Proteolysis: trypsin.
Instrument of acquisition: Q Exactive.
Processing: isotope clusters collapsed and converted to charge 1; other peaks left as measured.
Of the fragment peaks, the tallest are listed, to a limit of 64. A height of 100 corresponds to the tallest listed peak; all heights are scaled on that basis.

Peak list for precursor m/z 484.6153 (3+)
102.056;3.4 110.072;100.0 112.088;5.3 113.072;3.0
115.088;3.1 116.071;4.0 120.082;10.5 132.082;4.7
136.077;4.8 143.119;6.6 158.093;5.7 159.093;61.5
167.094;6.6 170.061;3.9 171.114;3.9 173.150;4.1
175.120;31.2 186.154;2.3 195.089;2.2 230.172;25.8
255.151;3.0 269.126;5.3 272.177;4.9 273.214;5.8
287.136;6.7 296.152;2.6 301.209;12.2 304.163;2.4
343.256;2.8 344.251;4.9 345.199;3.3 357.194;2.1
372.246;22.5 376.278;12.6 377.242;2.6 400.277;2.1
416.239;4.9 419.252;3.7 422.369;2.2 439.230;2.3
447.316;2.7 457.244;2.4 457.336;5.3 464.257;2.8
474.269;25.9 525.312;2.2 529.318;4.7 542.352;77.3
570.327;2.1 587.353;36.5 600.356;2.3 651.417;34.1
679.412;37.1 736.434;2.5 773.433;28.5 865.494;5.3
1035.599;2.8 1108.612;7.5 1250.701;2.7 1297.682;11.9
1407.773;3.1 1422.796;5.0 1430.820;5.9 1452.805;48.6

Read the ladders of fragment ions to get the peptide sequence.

A precursor at m/z 484.6153 with charge 3+ means a neutral mass of 1450.824 Da.

Reading from the C-terminal end, the y series starts at water plus a proton (19.018):
y1 175.120: +156.102 = R
y2 304.163: +129.043 = E
y4 474.269: +170.106 = possibly A + V, or G + L/I
y5 587.353: +113.084 = L/I
y6 773.433: +186.080 = W
End of the y ladder to MH+: 678.40 = a gap, not read here

b series, N-terminal residue first, counted from a proton (1.007):
b1 301.209: +300.202 = A with the terminal +229.16
b2 372.246: +71.037 = A
b4 542.352: +170.106 = possibly A + V, or G + L/I
b5 679.412: +137.060 = H
b6 865.494: +186.082 = W
b8 1035.599: +170.105 = possibly A + V, or G + L/I
Beyond the last b ion, up to the whole peptide (MH+, less water): 398.22 = a gap, not read here

Between the cleavages of b 1035.599 and y 474.269, by the precursor mass: 57.03 = G
Between the cleavages of b 1035.599 and y 304.163, by the precursor mass: 113.08 = L/I

The steps fix [+229.1629]-AA[gap 170.106]HWLGLER, where a mass stands for residues that they leave open. Any L could be I.

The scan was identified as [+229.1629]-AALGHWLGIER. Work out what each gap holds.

170.106 Da is LG, whose residues add up to 170.106.
Calculated mass 1450.825 Da; observed 1450.824 Da.

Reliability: 99%
Annotated peaks: 175.12 [y1+], 304.16 [y2+], 474.27 [y4+], 587.35 [y5+], 773.43 [y6+], 301.21 [b1+], 372.25 [b2+], 542.35 [b4+], 679.41 [b5+], 865.49 [b6+], 1035.60 [b8+], 158.09 [y1-NH3+], 287.14 [y2-NH3+], 457.24 [y4-NH3+], 570.33 [y5-NH3+], 273.21 [a1+], 344.25 [a2+], 457.34 [a3+], 651.42 [a5+], 143.12 [int. LG-CO], 167.09 [int. GH-CO], 171.11 [int. LG], 195.09 [int. GH], 357.19 [int. WLG], 102.06 [imm(E)], 110.07 [imm(H)], 112.09 [imm(R-NH3)], 159.09 [imm(W)], 230.17 [whole tag]